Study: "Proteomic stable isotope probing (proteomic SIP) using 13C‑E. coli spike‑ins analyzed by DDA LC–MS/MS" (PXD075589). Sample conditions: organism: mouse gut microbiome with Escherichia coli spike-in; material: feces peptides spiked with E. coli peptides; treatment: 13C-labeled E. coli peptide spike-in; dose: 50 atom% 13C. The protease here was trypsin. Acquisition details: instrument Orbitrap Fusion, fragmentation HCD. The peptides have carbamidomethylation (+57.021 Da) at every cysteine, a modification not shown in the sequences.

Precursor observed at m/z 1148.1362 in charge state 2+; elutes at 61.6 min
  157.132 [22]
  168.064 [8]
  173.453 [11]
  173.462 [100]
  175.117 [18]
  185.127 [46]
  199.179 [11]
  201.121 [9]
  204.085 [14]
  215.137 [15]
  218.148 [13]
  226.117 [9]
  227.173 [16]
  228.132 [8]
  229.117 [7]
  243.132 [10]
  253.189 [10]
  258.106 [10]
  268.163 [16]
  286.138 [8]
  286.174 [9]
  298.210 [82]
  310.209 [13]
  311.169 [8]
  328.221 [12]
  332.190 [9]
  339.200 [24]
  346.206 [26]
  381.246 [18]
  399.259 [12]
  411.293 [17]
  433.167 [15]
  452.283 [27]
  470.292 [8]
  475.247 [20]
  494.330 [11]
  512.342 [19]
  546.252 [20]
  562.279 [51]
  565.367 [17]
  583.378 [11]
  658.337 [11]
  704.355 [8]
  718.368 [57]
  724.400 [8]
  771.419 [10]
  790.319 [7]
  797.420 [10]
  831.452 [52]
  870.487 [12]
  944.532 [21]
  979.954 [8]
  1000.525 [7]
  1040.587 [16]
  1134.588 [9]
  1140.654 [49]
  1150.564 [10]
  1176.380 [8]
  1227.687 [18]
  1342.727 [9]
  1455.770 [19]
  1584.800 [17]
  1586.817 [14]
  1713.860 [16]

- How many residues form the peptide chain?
  Its length is 23 residues.

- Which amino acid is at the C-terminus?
  Residue: lysine (K).

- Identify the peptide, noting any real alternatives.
  AILLTAQENNSPVILGVSEGAAK
Chance of being right: 0.99

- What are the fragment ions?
  a2: 157.13
b2: 185.13
int. IL-CO: 199.18
y2-NH3: 201.12
int. LT: 215.14
y2: 218.15
int. IL: 227.17
int. QE: 258.11
int. LTA-H2O: 268.16
int. LTA: 286.17
b3: 298.21
int. PVI: 310.21
int. LLT: 328.22
y4: 346.21
int. LLTA: 399.26
b4: 411.29
y5: 475.25
b5-H2O: 494.33
b5: 512.34
y6: 562.28
b6-H2O: 565.37
b6: 583.38
y8: 718.37
y9: 831.45
y10: 944.53
y12: 1140.65
y13: 1227.69
y15: 1455.77
y16: 1584.80

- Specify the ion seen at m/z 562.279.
  m/z: 562.279 | Ion: y6 | Description: the last 6 residues (SEGAAK), charge 1+

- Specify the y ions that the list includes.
  y2, y4, y5, y6, y8, y9, y10, y12, y13, y15 and y16.